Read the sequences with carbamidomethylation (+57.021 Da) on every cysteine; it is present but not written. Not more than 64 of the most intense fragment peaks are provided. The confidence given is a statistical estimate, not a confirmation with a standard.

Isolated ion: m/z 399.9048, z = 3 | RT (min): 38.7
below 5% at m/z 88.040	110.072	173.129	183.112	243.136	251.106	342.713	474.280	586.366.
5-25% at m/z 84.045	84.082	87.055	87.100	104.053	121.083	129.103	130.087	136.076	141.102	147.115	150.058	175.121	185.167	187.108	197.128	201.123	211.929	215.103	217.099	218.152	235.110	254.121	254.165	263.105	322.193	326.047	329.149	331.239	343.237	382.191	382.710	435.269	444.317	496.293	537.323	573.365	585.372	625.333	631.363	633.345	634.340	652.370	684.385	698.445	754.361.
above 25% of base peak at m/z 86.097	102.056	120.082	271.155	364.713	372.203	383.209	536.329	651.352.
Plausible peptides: {"RPELEELLAK": "99%"}
PTMs: none
Bonds covered: 8 of 9
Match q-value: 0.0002
From protein: Large ribosomal subunit protein mL48 (MRPL48, Q96GC5)
Position in protein: 201-210
Protein's organism: Homo sapiens
Precursor neutral mass: 1196.693 Da
Specificity: one end was not made by the enzyme
Stretches of unproven order: R1-P2
Fragment assignments: 84.05 (imm E-18), 84.08 (imm K-17), 86.10 (imm L/I), 87.10 (imm L/I isotope), 102.06 (imm E), 129.10 (y1-18), 130.09 (y1-17), 147.12 (y1), 201.12 (y2-17), 218.15 (y2), 254.17 (b2), 331.24 (y3), 383.21 (b3), 444.32 (y4), 496.29 (b4), 573.37 (y5), 625.33 (b5), 684.39 (y6-18)

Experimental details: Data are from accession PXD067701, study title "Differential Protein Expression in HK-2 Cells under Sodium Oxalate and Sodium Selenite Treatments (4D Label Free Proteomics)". The biological source of the sample is Homo sapiens. The sample was digested using trypsin. Spectra from Q Exactive, fragmentation method HCD.